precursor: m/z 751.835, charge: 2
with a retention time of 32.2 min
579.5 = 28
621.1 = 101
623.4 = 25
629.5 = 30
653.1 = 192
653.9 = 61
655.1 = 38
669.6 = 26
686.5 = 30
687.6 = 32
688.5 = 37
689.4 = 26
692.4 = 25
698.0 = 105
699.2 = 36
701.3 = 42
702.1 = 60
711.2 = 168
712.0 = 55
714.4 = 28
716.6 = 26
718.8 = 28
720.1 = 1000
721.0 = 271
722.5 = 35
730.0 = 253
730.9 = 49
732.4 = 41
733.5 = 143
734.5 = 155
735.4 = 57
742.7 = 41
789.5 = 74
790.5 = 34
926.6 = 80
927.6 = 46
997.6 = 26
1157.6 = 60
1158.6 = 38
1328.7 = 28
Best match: TPM(ox)C(cam)AHC(cam)NQVIR (high, 90%)
Mods: oxidation on M3, carbamidomethylation on C4 and carbamidomethylation on C7; Monoisotopic mass: 1501.6588 Da; Explained intensity: 18%; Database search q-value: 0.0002; Protein match: PDZ and LIM domain protein 5 (PDLIM5, Q96HC4); Protein positions: 417-428; Neutral mass: 1501.655 Da
Marked peaks: y(9)++ = 579.5; y(5) = 629.5; y(10)++ = 653.1; b(6) = 714.4; y(6) = 789.5; y(6) M+1 = 790.5; y(7) = 926.6; y(7) M+1 = 927.6; y(8) = 997.6; y(9) = 1157.6; y(9) M+1 = 1158.6; b(11) = 1328.7

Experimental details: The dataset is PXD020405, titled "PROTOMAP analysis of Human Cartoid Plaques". Source species: Homo sapiens. Recorded for this sample: material: carotid atherosclerotic plaque tissue; clinical group: carotid atherosclerosis; method: SDS-PAGE in-gel tryptic digest, label-free LC-MS/MS; fraction: gel band 10. The digest was prepared with trypsin. Fragmentation was done with CID. Fragments were measured at unit resolution, so match them within 0.5 m/z.